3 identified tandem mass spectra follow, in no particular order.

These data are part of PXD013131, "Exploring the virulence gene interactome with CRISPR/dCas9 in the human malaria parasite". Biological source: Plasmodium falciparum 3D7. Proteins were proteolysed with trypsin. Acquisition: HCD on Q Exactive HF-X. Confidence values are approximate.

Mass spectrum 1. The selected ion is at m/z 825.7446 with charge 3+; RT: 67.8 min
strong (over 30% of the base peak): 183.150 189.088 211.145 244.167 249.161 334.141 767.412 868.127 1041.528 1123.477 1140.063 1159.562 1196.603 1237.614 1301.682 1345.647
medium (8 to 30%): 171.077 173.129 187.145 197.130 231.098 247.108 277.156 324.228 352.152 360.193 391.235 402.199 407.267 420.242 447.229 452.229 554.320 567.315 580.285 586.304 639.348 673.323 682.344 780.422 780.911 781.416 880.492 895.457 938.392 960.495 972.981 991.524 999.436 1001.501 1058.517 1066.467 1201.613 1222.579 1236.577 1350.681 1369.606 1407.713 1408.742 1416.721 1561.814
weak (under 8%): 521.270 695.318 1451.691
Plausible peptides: {"HTNVQDNEAGGITQQIGATFFPK at M+2": 0.99}
From protein: Eukaryotic translation initiation factor 5B (PF3D7_0607000, C6KSR8) | Location: 415-437
Fragment ions: 244.167 y2 | 391.235 y3 | 452.229 b4 | 521.270 y4-NH3 | 580.285 b5 | 639.348 y5 | 695.318 b6 | 767.412 y7 | 880.492 y8 | 938.392 b8 | 991.524 y9-NH3 | 1066.467 b10 | 1123.477 b11 | 1159.562 y22-H2O²⁺ | 1236.577 b12

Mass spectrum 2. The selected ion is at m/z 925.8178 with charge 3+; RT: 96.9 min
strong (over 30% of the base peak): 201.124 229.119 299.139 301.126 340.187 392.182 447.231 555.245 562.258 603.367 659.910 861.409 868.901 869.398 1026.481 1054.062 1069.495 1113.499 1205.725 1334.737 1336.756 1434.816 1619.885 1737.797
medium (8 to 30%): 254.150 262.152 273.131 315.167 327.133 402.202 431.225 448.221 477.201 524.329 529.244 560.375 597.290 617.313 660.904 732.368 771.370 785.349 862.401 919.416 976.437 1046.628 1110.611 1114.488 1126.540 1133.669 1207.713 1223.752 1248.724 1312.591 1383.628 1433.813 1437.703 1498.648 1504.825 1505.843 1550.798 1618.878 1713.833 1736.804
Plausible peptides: {"DIYYITGESINAVSNSPFLEALTKK at M+2": 0.85, "other": 0.15}
From protein: Heat shock protein 90 (PF3D7_0708400, Q8IC05) | Location: 509-533
Fragment ions: 201.124 a2 | 229.119 b2 | 315.167 SIN internal | 392.182 b3 | 555.245 b4 | 560.375 y5 | 1046.628 y9 | 1133.669 y10 | 1334.737 y12 | 1433.813 y13 | 1434.816 y13+i | 1504.825 y14 | 1618.878 y15 | 1619.885 y15+i

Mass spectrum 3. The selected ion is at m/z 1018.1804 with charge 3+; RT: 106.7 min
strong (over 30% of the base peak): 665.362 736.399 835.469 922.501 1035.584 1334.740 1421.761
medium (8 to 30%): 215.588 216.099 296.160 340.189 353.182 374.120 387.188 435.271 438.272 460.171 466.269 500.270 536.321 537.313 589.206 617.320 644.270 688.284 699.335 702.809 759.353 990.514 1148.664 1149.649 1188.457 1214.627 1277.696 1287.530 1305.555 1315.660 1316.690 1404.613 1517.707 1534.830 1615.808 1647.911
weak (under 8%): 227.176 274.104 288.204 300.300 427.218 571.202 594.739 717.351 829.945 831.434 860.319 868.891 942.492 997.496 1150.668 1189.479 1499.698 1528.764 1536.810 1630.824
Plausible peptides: {"SQDEEVGDGTTSVVILSGELLSVAETFLR at M+1": 0.99}
From protein: T-complex protein 1 subunit gamma (PF3D7_1229500, Q8I5C4) | Location: 87-115
Fragment ions: 216.099 b2 | 227.176 IL internal | 274.104 DGT internal | 288.204 y2 | 374.120 DEE internal | 387.188 LSGE internal | 435.271 y3 | 460.171 b4 | 536.321 y4 | 571.202 b5-H2O | 589.206 b5 | 665.362 y5 | 688.284 b6 | 736.399 y6 | 835.469 y7 | 860.319 b8 | 922.501 y8 | 1035.584 y9 | 1148.664 y10 | 1188.457 b12-H2O | 1277.696 y11 | 1287.530 b13-H2O | 1305.555 b13 | 1334.740 y12 | 1404.613 b14 | 1421.761 y13 | 1499.698 b15-H2O | 1517.707 b15 | 1534.830 y14 | 1647.911 y15